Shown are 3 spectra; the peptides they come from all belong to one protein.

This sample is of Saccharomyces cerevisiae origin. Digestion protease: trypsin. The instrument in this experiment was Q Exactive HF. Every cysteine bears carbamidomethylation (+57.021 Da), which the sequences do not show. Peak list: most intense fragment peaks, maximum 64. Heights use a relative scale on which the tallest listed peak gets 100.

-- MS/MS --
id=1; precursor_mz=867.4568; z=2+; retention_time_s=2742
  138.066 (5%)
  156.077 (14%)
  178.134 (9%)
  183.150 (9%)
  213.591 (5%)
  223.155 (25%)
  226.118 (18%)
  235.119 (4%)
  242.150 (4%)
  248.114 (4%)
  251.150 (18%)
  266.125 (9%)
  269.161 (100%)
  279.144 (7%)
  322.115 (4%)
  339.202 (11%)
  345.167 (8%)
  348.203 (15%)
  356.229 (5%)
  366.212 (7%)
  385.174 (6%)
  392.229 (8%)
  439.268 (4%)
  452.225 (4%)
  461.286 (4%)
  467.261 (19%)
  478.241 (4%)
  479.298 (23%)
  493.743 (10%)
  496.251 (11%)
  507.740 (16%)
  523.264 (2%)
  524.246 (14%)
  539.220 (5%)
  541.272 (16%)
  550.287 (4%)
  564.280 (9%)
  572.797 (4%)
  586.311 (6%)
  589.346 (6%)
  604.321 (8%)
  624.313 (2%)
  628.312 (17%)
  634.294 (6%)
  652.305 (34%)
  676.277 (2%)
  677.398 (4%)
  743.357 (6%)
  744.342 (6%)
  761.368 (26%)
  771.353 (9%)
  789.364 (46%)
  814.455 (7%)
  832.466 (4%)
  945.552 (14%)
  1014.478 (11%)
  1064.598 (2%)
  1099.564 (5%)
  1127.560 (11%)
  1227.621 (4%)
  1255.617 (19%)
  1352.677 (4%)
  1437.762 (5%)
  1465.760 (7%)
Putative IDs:
1. LASDHQHPQLQPIHI	99%
Fragment ions:
y2	269.161
y4	479.298
y8	945.552
b5	524.246
b6	652.305
b7	789.364
b9	1014.478
b9 2+	507.740
b10	1127.560
b10 2+	564.280
b11	1255.617
b11 2+	628.312
b12	1352.677
b13	1465.760
y2-H2O	251.150
y4-H2O	461.286
b6-H2O	634.294
b7-H2O	771.353
a5	496.251
a6	624.313
a7	761.368
a10	1099.564
a11	1227.621
a13	1437.762
int PQ	226.118
int HP	235.119
int QL	242.150
int HQ	266.125
int PQL	339.202
int PIH	348.203
int PQLQ	467.261
int PQLQPI	677.398

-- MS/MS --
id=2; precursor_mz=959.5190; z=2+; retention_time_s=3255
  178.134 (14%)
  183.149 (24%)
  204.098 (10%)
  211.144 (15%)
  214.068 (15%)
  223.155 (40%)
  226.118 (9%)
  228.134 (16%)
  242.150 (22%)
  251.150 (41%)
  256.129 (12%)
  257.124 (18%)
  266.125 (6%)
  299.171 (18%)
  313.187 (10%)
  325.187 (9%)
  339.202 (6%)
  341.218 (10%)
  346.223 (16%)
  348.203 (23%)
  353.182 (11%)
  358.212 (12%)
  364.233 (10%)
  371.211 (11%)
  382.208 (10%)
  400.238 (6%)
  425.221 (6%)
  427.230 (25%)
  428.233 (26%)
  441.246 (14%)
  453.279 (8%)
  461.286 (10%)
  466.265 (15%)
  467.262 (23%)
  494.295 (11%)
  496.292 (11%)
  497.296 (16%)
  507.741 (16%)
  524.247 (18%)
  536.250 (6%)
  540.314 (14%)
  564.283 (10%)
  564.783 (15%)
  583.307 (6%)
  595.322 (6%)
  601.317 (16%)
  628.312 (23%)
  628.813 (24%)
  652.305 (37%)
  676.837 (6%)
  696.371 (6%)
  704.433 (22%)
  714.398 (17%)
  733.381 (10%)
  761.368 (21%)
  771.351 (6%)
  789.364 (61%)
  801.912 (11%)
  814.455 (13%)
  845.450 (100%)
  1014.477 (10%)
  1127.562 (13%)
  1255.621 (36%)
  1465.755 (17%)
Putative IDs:
1. LASDHQHPQLQPIHILA	99%
Fragment ions:
y4	453.279
b5	524.247
b6	652.305
b7	789.364
b9	1014.477
b9 2+	507.741
b10	1127.562
b10 2+	564.283
b11	1255.621
b11 2+	628.312
b12 2+	676.837
b13	1465.755
b13 2+	733.381
b14 2+	801.912
b7-H2O	771.351
a7	761.368
int PQL	339.202
int PIH	348.203
int IHI	364.233
int PIHI	461.286
int PQLQ	467.262
b11 2+ 13C	628.813

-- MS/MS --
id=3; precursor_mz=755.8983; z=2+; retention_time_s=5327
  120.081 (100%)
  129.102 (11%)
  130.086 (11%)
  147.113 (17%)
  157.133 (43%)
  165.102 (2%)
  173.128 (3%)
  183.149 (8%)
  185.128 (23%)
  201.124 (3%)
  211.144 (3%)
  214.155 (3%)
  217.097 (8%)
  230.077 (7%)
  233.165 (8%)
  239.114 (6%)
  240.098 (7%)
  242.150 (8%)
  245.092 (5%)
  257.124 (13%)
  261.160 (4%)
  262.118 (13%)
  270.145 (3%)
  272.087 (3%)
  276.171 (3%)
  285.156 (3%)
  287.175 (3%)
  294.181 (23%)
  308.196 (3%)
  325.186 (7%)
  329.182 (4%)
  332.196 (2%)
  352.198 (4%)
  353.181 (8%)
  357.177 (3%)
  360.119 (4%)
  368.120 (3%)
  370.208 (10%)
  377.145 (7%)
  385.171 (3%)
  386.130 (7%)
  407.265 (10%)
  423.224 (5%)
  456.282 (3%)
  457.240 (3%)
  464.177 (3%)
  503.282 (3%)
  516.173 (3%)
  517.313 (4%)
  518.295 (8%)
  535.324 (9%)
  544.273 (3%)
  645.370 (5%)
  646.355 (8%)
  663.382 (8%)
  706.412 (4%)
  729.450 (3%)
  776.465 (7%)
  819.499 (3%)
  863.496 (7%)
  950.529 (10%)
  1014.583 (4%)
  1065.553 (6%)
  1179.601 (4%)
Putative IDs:
1. ALFNDSSIQQIFK	99%
Fragment ions:
y1	147.113
y2	294.181
y3	407.265
y4	535.324
y5	663.382
y6	776.465
y7	863.496
y8	950.529
y9	1065.553
y10	1179.601
b2	185.128
b3	332.196
y1-H2O	129.102
y1-NH3	130.086
y2-H2O	276.171
y4-H2O	517.313
y4-NH3	518.295
y5-NH3	646.355
a2	157.133
int SI-CO	173.128
int SI	201.124
int IQ-CO	214.155
int ND	230.077
int LF-CO	233.165
int IQ	242.150
int QQ	257.124
int LF	261.160
int FN	262.118
int SIQ	329.182
int IQQ	370.208
int FND	377.145
int SIQQ	457.240
int FNDS	464.177
imm. F	120.081

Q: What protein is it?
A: Heat shock protein 104 (HSP104, P31539).

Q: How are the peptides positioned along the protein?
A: LASDHQHPQLQPIHI (21-35), LASDHQHPQLQPIHILA (21-37), ALFNDSSIQQIFK (119-131).

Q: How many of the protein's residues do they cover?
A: 30 of 908 residues (3%).